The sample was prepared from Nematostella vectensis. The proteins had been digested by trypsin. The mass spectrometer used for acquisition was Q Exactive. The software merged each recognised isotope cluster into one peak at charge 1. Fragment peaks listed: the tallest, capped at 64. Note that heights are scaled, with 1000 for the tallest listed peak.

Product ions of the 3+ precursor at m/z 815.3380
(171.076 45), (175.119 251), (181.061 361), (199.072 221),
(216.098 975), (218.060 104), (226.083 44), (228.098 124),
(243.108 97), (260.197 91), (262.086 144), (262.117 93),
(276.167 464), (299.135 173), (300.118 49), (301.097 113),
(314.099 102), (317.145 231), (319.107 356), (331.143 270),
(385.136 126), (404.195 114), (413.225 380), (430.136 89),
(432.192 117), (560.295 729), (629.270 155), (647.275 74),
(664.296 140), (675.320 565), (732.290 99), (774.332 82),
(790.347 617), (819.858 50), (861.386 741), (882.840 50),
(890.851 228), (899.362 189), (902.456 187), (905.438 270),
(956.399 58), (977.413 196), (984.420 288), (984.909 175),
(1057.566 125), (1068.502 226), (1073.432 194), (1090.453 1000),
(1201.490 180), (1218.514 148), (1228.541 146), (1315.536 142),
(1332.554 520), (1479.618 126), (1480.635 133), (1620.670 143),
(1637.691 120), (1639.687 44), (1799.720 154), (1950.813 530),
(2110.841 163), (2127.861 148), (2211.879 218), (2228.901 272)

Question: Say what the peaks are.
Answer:
y1: 175.12
b2-NH3: 199.07
b2: 216.10
internal-C(cam)G: 218.06
internal-NQ: 243.11
internal-TC(cam): 262.09
internal-FN: 262.12
y2: 276.17
b3-H2O: 299.14
b3-NH3: 300.12
internal-TC(cam)G-H2O: 301.10
b3: 317.15
internal-TC(cam)G: 319.11
internal-C(cam)GL: 331.14
y3: 413.23
internal-TC(cam)GL: 432.19
y4: 560.30
b6-H2O: 629.27
b6: 647.28
y5: 675.32
y6: 790.35
y7: 861.39
y15-NH3 2+: 890.85
y15 2+: 899.36
y17 2+: 984.42
y9-NH3: 1073.43
y9: 1090.45
y10-NH3: 1201.49
y10: 1218.51
y11-NH3: 1315.54
y11: 1332.55
y12: 1479.62
y14-NH3: 1620.67
y14: 1637.69
y17-NH3: 1950.81
y18-NH3: 2110.84
y18: 2127.86
y19-NH3: 2211.88
y19: 2228.90

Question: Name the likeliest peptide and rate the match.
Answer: SQTC(cam)GLC(cam)GTFNQNDADDFHTR 99%

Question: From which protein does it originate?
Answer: Uncharacterized protein (NEMVEDRAFT_v1g203270, A7RWN6), residues 977 to 997 (other genes whose proteins hold it: 1).

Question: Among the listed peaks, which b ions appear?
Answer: b2, b3 and b6.